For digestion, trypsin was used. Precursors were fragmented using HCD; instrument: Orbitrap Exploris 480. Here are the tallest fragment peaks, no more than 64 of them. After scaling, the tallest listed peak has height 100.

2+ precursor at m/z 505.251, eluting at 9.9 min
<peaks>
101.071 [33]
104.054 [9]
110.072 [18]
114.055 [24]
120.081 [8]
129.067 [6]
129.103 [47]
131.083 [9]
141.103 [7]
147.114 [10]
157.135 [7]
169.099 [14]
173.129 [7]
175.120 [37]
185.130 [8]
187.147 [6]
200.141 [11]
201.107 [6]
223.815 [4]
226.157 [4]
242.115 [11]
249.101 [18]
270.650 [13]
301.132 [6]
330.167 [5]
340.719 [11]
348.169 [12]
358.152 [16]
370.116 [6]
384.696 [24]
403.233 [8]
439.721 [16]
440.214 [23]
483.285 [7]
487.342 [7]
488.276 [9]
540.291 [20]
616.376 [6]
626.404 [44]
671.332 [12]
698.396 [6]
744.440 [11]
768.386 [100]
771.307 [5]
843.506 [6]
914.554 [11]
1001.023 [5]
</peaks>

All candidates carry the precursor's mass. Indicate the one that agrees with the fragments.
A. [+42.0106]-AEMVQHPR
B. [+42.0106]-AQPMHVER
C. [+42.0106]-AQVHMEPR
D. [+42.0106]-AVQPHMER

Answer: B

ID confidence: high, 99%
Ion assignments: 101.071 immonium Q, 104.054 immonium M, 110.072 immonium H, 114.055 b1, 175.120 y1, 242.115 b2, 270.650 y4²⁺, 384.696 y6²⁺, 403.233 y3, 439.721 y7-H2O²⁺, 440.214 y7-NH3²⁺, 540.291 y4, 671.332 y5, 768.386 y6